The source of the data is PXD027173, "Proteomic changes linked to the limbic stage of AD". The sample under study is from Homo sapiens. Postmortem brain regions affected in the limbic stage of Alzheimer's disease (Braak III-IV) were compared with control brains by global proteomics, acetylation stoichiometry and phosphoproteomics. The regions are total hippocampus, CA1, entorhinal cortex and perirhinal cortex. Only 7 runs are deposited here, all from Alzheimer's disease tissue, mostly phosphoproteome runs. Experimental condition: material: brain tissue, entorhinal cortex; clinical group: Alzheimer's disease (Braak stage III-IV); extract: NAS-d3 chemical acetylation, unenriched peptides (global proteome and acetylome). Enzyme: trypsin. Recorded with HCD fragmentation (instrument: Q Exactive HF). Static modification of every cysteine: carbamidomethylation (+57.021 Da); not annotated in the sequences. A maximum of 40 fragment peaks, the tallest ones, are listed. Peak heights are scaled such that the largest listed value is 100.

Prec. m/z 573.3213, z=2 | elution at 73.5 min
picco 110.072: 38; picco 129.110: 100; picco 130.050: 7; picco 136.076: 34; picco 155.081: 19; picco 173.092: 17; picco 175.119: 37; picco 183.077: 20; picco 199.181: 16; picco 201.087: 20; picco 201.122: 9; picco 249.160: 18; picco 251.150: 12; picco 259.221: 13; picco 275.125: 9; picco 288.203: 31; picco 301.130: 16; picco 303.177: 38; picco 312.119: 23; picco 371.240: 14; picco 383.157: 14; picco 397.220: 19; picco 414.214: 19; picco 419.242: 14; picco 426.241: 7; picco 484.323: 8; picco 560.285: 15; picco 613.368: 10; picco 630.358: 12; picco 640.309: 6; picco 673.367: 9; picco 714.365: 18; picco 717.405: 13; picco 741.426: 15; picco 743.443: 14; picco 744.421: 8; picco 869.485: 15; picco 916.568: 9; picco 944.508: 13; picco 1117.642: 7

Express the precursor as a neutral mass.
The neutral mass is 1144.628 Da, from (m/z − 1.00728) × 2.

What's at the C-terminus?
That is arginine (R).

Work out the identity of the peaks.
175.119 = y1, 371.240 = y3, 484.323 = y4, 613.368 = y5, 741.426 = y6, 869.485 = y7, 426.241 = y7-H2O++, 249.160 = a2, 136.076 = Imm-Y

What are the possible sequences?
* YLQQELPVR (confident, 99%)

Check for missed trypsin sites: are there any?
Zero.

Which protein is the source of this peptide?
Branched-chain alpha-ketoacid dehydrogenase kinase (BCKDK, O14874), residues 93 to 101.

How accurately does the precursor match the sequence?
The calculated m/z equals 573.3193; accordingly, the error equals +3.5 ppm.